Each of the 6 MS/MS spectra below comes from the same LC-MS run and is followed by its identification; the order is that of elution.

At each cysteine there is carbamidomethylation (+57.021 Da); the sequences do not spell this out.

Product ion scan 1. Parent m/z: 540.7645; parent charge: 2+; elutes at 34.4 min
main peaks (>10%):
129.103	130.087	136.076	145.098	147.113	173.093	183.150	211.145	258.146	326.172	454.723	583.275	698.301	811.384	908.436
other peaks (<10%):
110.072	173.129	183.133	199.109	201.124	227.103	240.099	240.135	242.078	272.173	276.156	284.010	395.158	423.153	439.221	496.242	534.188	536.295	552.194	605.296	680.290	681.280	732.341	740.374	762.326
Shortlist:
1. TAPLDSGYEK (confidence 0.99)
Modified residues: none
Elemental formula: C47H73N11O18
Precursor error: +0.9 ppm
Protein: Interleukin-27 receptor subunit alpha (IL27RA, Q6UWB1)
Organism: Homo sapiens
Measured neutral mass: 1079.514 Da
Order taken from the database: T1-A2
Assigned peaks: 129.103 y1-H2O, 130.087 y1-NH3, 136.076 Y immonium, 145.098 a2, 147.113 y1, 173.093 b2, 183.150 PL-CO internal, 211.145 PL internal, 258.146 y2-H2O, 276.156 y2, 326.172 PLD internal, 423.153 DSGY internal, 439.221 y3, 454.723 y8(2+), 496.242 y4, 583.275 y5, 680.290 y6-H2O, 681.280 y6-NH3, 698.301 y6, 811.384 y7, 908.436 y8

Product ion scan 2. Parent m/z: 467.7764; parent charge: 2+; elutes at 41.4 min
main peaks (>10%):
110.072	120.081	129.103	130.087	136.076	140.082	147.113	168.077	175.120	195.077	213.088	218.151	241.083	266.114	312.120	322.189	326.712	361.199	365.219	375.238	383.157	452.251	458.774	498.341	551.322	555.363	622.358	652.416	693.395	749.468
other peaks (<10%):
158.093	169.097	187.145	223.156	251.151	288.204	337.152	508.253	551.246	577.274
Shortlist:
1. QGPPGPILR (confidence 0.99)
Modified residues: none
Elemental formula: C42H71N13O11
Precursor error: -1.4 ppm
Protein: Interleukin-27 receptor subunit alpha (IL27RA, Q6UWB1)
Organism: Homo sapiens
Measured neutral mass: 933.538 Da
Order taken from the database: Q1-G2, P6-I7
Assigned peaks: 158.093 a2, 168.077 b2-H2O, 175.120 y1, 266.114 b3-NH3, 288.204 y2, 326.712 y6(2+), 365.219 PGPI internal, 375.238 y7(2+), 458.774 p-H2O(2+), 498.341 y4, 555.363 y5, 652.416 y6, 749.468 y7

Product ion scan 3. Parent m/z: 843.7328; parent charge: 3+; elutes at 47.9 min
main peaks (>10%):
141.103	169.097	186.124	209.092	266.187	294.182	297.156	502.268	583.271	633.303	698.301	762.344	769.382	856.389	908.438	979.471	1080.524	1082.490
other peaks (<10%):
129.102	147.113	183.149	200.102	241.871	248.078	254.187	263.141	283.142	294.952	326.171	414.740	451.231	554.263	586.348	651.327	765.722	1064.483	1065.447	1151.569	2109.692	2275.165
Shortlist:
1. EPPPVMESSQPAQATAPLDSGYEK (confidence 0.90)
Modified residues: none
Elemental formula: C109H169N27O40S
Precursor error: +1.0 ppm
Protein: Interleukin-27 receptor subunit alpha (IL27RA, Q6UWB1)
Organism: Homo sapiens
Measured neutral mass: 2528.177 Da
Order taken from the database: E1-M6, E7-Q10, P11-Q13, P17-L18, S20-E23
Assigned peaks: 129.102 y1-H2O, 141.103 PA-CO internal, 147.113 y1, 169.097 PA internal, 200.102 AQ internal, 209.092 b2-H2O, 294.182 PPV internal, 297.156 QPA internal, 326.171 PLD internal, 502.268 b5-H2O, 554.263 PPVME internal, 583.271 y5, 633.303 b6-H2O, 651.327 b6, 698.301 y6, 762.344 b7-H2O, 908.438 y8, 979.471 y9, 1064.483 b10-H2O, 1065.447 b10-NH3, 1080.524 y10, 1082.490 b10, 1151.569 y11

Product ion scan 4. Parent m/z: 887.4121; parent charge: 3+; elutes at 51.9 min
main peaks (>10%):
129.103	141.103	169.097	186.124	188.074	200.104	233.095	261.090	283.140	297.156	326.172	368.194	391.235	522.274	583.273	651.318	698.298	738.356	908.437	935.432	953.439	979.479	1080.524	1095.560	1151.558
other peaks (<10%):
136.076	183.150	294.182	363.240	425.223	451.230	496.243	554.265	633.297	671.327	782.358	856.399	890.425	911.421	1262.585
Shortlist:
1. MEPPPVMESSQPAQATAPLDSGYEK (confidence 0.90)
Modified residues: none
Elemental formula: C114H178N28O41S2
Precursor error: -0.0 ppm
Protein: Interleukin-27 receptor subunit alpha (IL27RA, Q6UWB1)
Organism: Homo sapiens
Measured neutral mass: 2659.214 Da
Order taken from the database: M1-E2, P3-V6, E8-Q14, P18-L19, G22-K25
Assigned peaks: 129.103 y1-H2O, 136.076 Y immonium, 141.103 PA-CO internal, 169.097 PA internal, 200.104 AQ internal, 233.095 a2, 261.090 b2, 294.182 PPV internal, 297.156 QPA internal, 326.172 PLD internal, 368.194 PAQA internal, 391.235 PPPV internal, 425.223 PPVM internal, 496.243 y4, 522.274 PPPVM internal, 554.265 PPVME internal, 583.273 y5, 651.318 b6, 698.298 y6, 782.358 b7, 890.425 y8-H2O, 908.437 y8, 979.479 y9, 1080.524 y10, 1151.558 y11, 1262.585 y12-NH3

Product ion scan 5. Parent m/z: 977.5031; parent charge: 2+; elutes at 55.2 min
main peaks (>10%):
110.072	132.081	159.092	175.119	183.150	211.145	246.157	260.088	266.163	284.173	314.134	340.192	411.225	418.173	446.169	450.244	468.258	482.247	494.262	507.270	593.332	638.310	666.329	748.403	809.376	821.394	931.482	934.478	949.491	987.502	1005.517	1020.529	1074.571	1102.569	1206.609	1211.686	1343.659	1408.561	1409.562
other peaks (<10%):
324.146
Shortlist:
1. PLEATVHWAPPTWPSHK (confidence 0.99)
Modified residues: none
Elemental formula: C93H132N24O23
Precursor error: +1.0 ppm
Protein: Interleukin-27 receptor subunit alpha (IL27RA, Q6UWB1)
Organism: Homo sapiens
Measured neutral mass: 1952.992 Da
Order taken from the database: P1-L2, E3-A4, T5-V6, P11-W13, P14-S15, H16-K17
Assigned peaks: 110.072 H immonium, 159.092 W immonium, 183.150 a2, 211.145 b2, 266.163 y2-H2O, 284.173 y2, 324.146 HW internal, 411.225 b4, 450.244 y4-H2O, 468.258 y4, 494.262 b5-H2O, 593.332 b6-H2O, 666.329 PPTWPS internal, 748.403 b7, 931.482 y8-H2O, 934.478 b8, 949.491 y8, 987.502 b9-H2O, 1005.517 b9, 1020.529 y9, 1074.571 a10, 1102.569 b10, 1206.609 y10, 1343.659 y11

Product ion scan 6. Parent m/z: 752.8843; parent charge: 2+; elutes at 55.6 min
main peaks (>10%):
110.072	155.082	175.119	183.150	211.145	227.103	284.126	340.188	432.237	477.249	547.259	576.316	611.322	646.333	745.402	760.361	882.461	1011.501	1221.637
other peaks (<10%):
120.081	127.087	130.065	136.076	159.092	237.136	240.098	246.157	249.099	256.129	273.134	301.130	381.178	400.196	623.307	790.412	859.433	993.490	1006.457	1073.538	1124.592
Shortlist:
1. PGEPLEHVVDWAR (confidence 0.99)
Modified residues: none
Elemental formula: C68H101N19O20
Precursor error: +4.7 ppm
Protein: Interleukin-27 receptor subunit alpha (IL27RA, Q6UWB1)
Organism: Homo sapiens
Measured neutral mass: 1503.754 Da
Order taken from the database: P1-G2
Assigned peaks: 110.072 H immonium, 127.087 a2, 155.082 b2, 159.092 W immonium, 175.119 y1, 183.150 PL-CO internal, 211.145 PL internal, 227.103 EP internal, 237.136 HV internal, 246.157 y2, 256.129 a3, 284.126 b3, 340.188 EPL internal, 381.178 b4, 432.237 y3, 477.249 PLEH internal, 547.259 y4, 576.316 PLEHV internal, 611.322 y10(2+), 623.307 b6, 646.333 y5, 745.402 y6, 760.361 b7, 859.433 b8, 882.461 y7, 993.490 y8-H2O, 1011.501 y8, 1073.538 b10, 1124.592 y9, 1221.637 y10

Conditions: The sample was sourced from Homo sapiens. These are HCD spectra.